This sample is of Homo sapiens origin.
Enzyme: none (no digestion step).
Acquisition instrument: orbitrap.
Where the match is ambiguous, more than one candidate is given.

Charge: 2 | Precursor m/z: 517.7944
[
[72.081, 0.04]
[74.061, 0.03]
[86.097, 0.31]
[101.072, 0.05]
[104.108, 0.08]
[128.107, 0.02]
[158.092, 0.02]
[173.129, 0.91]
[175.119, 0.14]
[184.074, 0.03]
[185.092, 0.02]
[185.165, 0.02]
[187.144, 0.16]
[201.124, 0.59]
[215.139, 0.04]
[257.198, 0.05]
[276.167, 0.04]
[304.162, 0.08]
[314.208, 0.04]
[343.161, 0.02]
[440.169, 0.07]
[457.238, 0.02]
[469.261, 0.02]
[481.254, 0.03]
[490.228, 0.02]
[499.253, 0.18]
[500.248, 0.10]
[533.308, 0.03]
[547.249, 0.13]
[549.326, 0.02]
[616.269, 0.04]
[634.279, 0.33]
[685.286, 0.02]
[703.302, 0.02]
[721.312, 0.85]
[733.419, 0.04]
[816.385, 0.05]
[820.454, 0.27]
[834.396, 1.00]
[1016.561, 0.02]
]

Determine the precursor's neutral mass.
Applying (m/z − 1.00728) × 2 yields 1033.574 Da.

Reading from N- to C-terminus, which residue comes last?
Arginine, R.

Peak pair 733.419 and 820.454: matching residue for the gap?
The spacing of 87.035 matches serine (S), whose residue mass is 87.032.

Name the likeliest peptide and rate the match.
1) TLSSIKETR (confidence 98%)

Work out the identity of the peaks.
- 74.061: a1
- 86.097: imm(L/I)
- 158.092: y1-17
- 175.119: y1
- 187.144: a2
- 215.139: b2
- 276.167: y2
- 533.308: y4
- 733.419: y6
- 820.454: y7
Apparently also in the isolation window: TVISSGGEER, 2+, precursor 517.76. Ions: b2 201.124, y2 304.162, b3 314.208, y4 490.228, y5 547.249, y6 634.279, y7 721.312, y8 834.396